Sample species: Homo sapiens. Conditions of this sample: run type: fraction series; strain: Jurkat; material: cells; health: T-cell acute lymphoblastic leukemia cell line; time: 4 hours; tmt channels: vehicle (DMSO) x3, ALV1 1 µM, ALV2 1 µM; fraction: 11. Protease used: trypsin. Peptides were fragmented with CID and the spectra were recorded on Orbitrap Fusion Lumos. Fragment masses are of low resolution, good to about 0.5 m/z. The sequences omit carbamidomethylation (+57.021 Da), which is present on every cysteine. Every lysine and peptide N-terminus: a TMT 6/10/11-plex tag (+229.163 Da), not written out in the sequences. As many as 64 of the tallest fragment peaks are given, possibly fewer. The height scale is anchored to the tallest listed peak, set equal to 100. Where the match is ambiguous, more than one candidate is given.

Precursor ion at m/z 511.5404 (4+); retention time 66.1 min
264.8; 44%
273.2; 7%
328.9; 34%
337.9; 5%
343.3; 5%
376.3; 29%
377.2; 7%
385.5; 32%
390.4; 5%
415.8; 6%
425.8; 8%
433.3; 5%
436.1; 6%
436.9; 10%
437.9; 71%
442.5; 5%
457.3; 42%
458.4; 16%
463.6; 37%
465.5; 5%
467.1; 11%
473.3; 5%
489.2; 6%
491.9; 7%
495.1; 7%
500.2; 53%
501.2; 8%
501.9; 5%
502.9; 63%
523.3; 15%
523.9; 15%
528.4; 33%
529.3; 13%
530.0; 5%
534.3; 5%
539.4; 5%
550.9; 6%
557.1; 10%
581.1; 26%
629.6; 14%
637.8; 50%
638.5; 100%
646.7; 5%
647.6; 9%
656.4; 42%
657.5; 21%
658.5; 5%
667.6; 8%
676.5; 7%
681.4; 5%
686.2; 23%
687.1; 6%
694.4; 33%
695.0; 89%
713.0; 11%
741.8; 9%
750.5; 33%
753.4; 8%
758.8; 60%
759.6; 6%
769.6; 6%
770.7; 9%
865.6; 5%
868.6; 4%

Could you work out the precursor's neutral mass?
A neutral mass of 2042.132 Da follows from (m/z − 1.00728) × 4.

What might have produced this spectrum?
NLAQLNDIHQQYK [near certain, 99%]

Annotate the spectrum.
376.3 → y1+
377.2 → y1+ iso1
457.3 → b2+
458.4 → b2+ iso1
463.6 → y9+++
467.1 → y5++
500.2 → a3+ or b7++
523.3 → y6++
528.4 → b3+
529.3 → b3+ iso1
539.4 → y2+
581.1 → y7++
637.8 → y8++
656.4 → b4+
657.5 → b4+ iso1
667.6 → y3+
694.4 → y9++
758.8 → y10++
769.6 → b5+

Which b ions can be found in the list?
b2, b3, b4 and b5.

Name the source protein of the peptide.
Coiled-coil domain-containing protein 134 (CCDC134, Q9H6E4), residues 52 to 64.

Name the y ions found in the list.
y1, y2, y3, y5, y6, y7, y8, y9 and y10.